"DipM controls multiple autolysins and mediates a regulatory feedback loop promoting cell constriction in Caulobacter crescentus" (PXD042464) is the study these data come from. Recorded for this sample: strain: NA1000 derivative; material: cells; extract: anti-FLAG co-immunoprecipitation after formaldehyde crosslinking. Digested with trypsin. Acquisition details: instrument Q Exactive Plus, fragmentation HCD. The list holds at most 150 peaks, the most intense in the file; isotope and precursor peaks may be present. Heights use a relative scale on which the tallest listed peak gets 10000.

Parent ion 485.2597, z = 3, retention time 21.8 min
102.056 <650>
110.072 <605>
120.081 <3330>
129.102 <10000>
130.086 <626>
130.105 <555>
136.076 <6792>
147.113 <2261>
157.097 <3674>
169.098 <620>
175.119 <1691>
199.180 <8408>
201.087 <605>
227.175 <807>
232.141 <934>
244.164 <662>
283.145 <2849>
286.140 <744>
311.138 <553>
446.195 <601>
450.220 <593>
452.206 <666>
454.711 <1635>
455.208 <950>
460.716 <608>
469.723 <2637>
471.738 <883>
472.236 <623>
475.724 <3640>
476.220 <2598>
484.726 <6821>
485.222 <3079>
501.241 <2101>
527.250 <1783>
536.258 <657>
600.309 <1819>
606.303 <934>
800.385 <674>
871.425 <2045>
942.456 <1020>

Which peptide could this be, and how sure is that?
LIGVEAAGHGVSTDK
Chance of being right: 0.99
Competing matches: -

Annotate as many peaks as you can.
* 129.102 = y1-H2O
* 199.180 = a2
* 147.113 = y1
* 871.425 = y9
* 527.250 = y11-H2O²⁺
* 942.456 = y10
* 606.303 = y6
* 471.738 = y10²⁺
* 227.175 = b2
* 286.140 = int GVE
* 800.385 = y8
* 536.258 = y11²⁺
* 102.056 = E immonium
* 130.086 = y1-NH3
* 472.236 = y10²⁺ isotope
* 110.072 = H immonium
* 450.220 = y4
* 130.105 = y1-H2O isotope

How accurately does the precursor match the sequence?
Error 0.0 ppm vs. calculated m/z 485.2597.